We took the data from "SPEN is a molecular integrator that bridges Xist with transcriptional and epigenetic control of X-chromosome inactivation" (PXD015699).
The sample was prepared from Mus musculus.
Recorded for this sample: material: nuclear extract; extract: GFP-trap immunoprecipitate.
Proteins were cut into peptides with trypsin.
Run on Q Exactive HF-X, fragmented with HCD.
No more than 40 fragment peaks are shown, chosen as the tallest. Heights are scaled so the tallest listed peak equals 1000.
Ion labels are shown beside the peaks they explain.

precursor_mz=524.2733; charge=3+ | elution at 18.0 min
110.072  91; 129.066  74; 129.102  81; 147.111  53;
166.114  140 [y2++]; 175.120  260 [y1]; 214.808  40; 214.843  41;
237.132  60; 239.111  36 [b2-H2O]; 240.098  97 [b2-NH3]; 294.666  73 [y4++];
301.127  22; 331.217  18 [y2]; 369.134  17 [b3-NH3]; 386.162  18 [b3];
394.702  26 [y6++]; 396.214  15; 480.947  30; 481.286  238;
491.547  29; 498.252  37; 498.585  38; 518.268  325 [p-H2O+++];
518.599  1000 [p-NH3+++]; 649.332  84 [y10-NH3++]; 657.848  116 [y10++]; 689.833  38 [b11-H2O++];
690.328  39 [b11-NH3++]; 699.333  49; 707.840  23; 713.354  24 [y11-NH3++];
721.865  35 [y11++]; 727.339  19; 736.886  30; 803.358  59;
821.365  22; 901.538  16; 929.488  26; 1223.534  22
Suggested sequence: QQEQLRAEQERR
Match probability: 99%
Next best: n/a
Elemental formula: C62H107N25O23; Calculated monoisotopic mass: 1569.7972 Da; Share of listed intensity explained: 68%; From protein: Scaffold attachment factor B2 (Safb2, Q80YR5); Location: 757-768; Taxon: Mus musculus; Precursor neutral mass: 1569.798 Da; Order not shown by the fragments: Q4-R6, A7-E8, Q9-E10